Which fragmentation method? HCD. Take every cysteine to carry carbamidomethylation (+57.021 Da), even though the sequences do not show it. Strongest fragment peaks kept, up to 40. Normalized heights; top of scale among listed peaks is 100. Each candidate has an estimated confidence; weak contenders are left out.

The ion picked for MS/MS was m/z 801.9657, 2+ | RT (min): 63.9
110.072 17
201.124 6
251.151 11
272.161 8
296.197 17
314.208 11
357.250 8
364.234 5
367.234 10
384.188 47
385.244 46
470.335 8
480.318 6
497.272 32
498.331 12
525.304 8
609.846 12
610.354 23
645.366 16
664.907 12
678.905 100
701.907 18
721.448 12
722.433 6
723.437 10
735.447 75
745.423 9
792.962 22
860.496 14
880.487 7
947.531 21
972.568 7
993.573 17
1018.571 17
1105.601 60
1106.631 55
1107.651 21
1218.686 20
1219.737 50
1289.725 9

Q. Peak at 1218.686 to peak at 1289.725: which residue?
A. Measured gap 71.039 versus residue mass 71.037: a match to alanine (A).

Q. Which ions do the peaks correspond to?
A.
678.905: b13++
735.447: b14++
1105.601: y10
1219.737: b12
384.188: y3
385.244: b4
497.272: y4
610.354: y5
792.962: p-H2O++
947.531: y8
1218.686: y11
701.907: y13++
993.573: b10
110.072: imm(H)
1018.571: y9
296.197: b3-H2O
645.366: y12++
860.496: y7
609.846: y11++
498.331: b5
251.151: HL internal
314.208: b3
723.437: y6
367.234: b4-H2O
1289.725: y12
745.423: y14++
470.335: a5
272.161: SLA internal
357.250: a4
880.487: b9
201.124: b2
480.318: b5-H2O
364.234: HLI internal

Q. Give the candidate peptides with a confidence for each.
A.
1) LSLAISASHLILHID	secure